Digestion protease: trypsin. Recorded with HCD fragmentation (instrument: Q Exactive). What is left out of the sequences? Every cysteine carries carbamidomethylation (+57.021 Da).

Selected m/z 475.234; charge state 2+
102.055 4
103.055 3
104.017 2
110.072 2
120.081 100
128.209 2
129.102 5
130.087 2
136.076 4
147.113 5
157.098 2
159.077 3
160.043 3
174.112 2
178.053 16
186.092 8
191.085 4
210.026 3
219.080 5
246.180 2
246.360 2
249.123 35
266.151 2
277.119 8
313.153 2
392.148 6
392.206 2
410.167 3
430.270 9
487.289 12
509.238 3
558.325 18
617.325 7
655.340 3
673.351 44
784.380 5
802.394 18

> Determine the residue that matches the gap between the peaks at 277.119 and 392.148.
Spacing 115.029 -> aspartate (D), residue mass 115.027.

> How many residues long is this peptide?
It has 9 residues.

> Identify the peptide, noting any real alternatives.
FEDAGPSVK
Conf.: 0.99
Next best: none in contention

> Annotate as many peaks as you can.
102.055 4 imm(E)
103.055 3 ?
104.017 2 ?
110.072 2 ?
120.081 100 imm(F)
128.209 2 ?
129.102 5 y1-H2O
130.087 2 y1-NH3
136.076 4 ?
147.113 5 y1
157.098 2 ?
159.077 3 ?
160.043 3 ?
174.112 2 ?
178.053 16 ?
186.092 8 ?
191.085 4 ?
210.026 3 ?
219.080 5 ?
246.180 2 y2
246.360 2 ?
249.123 35 a2
266.151 2 ?
277.119 8 b2
313.153 2 internal-AGPS
392.148 6 b3
392.206 2 ?
410.167 3 ?
430.270 9 y4
487.289 12 y5
509.238 3 ?
558.325 18 y6
617.325 7 ?
655.340 3 y7-H2O
673.351 44 y7
784.380 5 y8-H2O
802.394 18 y8

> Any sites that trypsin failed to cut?
No missed sites.